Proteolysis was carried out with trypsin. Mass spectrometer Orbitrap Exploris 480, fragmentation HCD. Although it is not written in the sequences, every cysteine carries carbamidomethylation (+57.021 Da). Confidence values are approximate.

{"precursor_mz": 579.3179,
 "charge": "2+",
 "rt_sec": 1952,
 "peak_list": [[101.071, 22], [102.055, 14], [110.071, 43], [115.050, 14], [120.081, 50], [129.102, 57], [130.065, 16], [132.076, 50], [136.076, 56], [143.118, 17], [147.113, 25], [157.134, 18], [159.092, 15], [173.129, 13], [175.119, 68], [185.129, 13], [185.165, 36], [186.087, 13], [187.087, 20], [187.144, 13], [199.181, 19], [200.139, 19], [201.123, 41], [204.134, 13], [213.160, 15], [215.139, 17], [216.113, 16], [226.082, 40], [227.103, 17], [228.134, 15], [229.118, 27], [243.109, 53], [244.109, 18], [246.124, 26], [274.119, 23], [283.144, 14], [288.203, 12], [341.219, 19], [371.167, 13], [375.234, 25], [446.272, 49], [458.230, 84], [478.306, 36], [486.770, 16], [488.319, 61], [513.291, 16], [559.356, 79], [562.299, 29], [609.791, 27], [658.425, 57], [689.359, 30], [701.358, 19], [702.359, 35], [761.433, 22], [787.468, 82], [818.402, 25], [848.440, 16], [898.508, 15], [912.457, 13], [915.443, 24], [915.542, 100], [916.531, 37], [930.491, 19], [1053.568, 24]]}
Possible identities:
1. NQQEVLASLR (99%)
Precursor error: +1.0 ppm
Intensity explained: 28%
Peptide ends: one end was not made by the enzyme
Marked peaks: y1 at 175.119 | y2 at 288.203 | y3 at 375.234 | y4 at 446.272 | y5 at 559.356 | y6 at 658.425 | y7 at 787.468 | b2 at 243.109 | b3 at 371.167 | y8-NH3 at 898.508 | y9-H2O++ at 513.291 | b2-NH3 at 226.082 | immonium Q at 101.071 | immonium E at 102.055